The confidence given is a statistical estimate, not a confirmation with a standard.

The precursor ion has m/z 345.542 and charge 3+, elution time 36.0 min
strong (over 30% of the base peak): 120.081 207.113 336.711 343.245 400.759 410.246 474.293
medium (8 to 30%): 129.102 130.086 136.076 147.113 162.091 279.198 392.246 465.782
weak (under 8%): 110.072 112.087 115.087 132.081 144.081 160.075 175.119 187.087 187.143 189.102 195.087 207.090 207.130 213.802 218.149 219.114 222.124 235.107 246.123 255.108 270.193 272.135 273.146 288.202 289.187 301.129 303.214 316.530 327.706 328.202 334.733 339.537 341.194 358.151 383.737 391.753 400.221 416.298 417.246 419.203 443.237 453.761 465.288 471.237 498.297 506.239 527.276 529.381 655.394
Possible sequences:
#1 SFDRLLRK | 0.99
Mods: none | Elemental formula: C46H79N15O12 | Theoretical neutral mass: 1033.6033 Da | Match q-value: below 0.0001 | Species: Mus musculus | Residues the ladder does not order: none
Fragment annotation: y6++ 400.759, y7++ 474.293, a2 207.113, F immonium 120.081, y5++ 343.245, y6-NH3++ 392.246, y1-H2O 129.102, y7-NH3++ 465.782, y1 147.113, y1-NH3 130.086, y7+++ 316.530, y7-H2O++ 465.288, y3 416.298, y6-H2O++ 391.753, b2 235.107, y5-NH3++ 334.733, y4 529.381, R-NH3 immonium 112.087, prec-H2O+++ 339.537, y2 303.214, int. FDR 419.203, int. RL 270.193, int. DR 272.135, b4 506.239

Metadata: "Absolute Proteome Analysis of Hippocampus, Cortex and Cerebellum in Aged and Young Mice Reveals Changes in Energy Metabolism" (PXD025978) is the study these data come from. The sample was sourced from Mus musculus. Sample conditions: strain: C57BL/10J; extract: SDS lysate, MED FASP LysC and trypsin digest. Proteolytic enzyme: trypsin. Recorded with HCD fragmentation (instrument: Q Exactive HF).